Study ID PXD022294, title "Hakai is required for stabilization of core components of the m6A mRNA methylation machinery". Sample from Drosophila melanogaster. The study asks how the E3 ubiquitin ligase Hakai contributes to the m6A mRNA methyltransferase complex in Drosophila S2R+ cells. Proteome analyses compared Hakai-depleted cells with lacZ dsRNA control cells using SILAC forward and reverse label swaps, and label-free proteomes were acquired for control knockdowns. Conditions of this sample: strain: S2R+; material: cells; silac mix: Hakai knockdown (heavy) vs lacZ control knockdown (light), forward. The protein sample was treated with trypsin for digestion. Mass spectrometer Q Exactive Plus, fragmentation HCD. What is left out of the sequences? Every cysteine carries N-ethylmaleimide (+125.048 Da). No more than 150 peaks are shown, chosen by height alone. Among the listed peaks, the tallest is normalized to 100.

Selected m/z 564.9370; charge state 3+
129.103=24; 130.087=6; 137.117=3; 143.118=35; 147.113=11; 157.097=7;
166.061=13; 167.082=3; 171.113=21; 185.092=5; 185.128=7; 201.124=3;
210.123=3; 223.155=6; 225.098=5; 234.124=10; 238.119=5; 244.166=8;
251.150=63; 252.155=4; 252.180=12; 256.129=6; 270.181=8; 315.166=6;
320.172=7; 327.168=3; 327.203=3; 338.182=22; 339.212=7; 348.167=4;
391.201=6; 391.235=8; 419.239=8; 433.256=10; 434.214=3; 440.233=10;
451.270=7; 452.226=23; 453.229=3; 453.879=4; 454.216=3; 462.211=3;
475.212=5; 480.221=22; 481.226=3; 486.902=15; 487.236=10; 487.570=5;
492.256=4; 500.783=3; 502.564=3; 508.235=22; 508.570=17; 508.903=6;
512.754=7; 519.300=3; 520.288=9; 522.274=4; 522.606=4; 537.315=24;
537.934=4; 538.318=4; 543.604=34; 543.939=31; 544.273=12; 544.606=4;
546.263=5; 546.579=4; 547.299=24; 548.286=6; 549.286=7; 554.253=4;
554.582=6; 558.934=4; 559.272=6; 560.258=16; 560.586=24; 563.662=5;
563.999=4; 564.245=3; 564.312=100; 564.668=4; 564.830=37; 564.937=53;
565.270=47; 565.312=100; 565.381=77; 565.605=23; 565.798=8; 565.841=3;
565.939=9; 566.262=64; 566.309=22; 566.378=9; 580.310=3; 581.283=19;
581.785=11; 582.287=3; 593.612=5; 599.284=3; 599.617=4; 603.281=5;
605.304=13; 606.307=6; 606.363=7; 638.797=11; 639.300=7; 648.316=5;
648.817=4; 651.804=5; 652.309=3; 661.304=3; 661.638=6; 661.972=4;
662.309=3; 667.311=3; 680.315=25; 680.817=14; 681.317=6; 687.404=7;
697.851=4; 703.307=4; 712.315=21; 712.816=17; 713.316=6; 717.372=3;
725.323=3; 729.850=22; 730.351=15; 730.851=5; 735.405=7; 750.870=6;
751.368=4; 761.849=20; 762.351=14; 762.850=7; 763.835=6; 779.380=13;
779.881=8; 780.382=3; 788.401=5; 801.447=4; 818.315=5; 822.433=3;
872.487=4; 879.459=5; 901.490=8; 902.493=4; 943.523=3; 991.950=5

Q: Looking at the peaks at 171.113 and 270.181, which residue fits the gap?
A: Measured gap 99.068 versus residue mass 99.068: a match to valine (V).

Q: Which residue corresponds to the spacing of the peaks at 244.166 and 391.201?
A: Measured gap 147.035 versus residue mass 147.035: a match to methionine (M) with oxidation.

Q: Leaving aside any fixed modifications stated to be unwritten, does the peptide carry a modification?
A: Yes. To be listed: oxidation on M4 and oxidation on M13.

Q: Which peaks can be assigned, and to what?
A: precursor+++ 564.937, precursor+++ iso1 565.270, a2+ 143.118, precursor-CH4SO+++ 543.604, precursor-CH4SO+++ iso1 543.939, y12-CH4SO++ 680.315, y1-H2O+ 129.103, precursor+++ iso2 565.605, y13+++ 508.235, y13-CH4SO++ 729.850, y12++ 712.315, b2+ 171.113, y13++ 761.849, y10++ 581.283, y13+++ iso1 508.570, y12++ iso1 712.816, y13-CH4SO++ iso1 730.351, y12-CH4SO++ iso1 680.817, y13++ iso1 762.351, b6-CH4SO+ 605.304, precursor-CH4SO+++ iso2 544.273, y1+ 147.113, y11++ 638.797, y10++ iso1 581.785, precursor+++ iso3 565.939, y2+ 244.166, b3+ 270.181, y13++ iso2 762.850, y9++ 512.754, y11++ iso1 639.300, y10-CH4SO++ 549.286, y13+++ iso2 508.903, b6-CH4SO+ iso1 606.307, y3+ 391.201, y12++ iso2 713.316, y1-NH3+ 130.087, precursor-H2O+++ iso1 559.272, y12-CH4SO++ iso2 681.317, y5+ 603.281, y13-CH4SO++ iso2 730.851, b12++ 651.804, y12+++ 475.212, precursor-CH4SO+++ iso3 544.606, y12-H2O++ 703.307, precursor-H2O+++ 558.934, b13++ 725.323, y10++ iso2 582.287, b12++ iso1 652.309, y3-CH4SO+ 327.203

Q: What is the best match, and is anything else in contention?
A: GLVM[Oxidation]DHGARHPDM[Oxidation]PK
Conf.: high
Other candidates: none found
Another precursor seems to contribute: KVLAHGFTQK (2+, m/z 564.83): y5+ 580.310, y6+ 717.372, y7+ 788.401, y8+ 901.490